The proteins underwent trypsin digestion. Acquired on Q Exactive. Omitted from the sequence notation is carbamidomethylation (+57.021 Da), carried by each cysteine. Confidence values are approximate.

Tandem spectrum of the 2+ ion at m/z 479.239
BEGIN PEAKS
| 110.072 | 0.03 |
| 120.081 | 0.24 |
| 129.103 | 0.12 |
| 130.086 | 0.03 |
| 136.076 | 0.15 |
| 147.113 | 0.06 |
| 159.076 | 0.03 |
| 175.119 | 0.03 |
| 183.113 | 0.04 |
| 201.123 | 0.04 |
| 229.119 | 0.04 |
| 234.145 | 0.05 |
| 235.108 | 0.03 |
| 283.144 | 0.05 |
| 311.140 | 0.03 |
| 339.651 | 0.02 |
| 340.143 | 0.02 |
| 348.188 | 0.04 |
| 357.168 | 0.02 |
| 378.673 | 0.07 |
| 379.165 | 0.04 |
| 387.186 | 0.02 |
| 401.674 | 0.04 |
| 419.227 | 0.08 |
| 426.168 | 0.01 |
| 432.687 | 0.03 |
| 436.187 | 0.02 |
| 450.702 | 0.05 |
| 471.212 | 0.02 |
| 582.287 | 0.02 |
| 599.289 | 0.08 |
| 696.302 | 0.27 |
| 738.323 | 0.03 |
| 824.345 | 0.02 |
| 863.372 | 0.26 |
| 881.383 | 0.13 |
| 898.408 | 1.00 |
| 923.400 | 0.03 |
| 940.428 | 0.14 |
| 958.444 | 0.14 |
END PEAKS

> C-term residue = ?
Lysine (K).

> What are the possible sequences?
LDFYANSK
Certainty: 0.99

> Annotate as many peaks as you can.
120.081 (immonium F), 129.103 (y1-H2O), 130.086 (y1-NH3), 136.076 (immonium Y), 147.113 (y1), 201.123 (a2), 229.119 (b2), 234.145 (y2), 348.188 (y3), 419.227 (y4), 426.168 (int DFY), 582.287 (y5)

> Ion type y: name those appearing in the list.
y1, y2, y3, y4 and y5.

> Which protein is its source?
4Fe4S-binding SPASM domain-containing protein (TPHV1_230021, A0A0B7GTH2, Treponema phagedenis), residues 191 to 198; the same sequence is also encoded elsewhere (other genes: 1).

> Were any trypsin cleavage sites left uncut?
No site was missed.

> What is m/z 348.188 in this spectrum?
m/z 348.188 is assigned as y3, that is, the last 3 residues (NSK), charge 1+.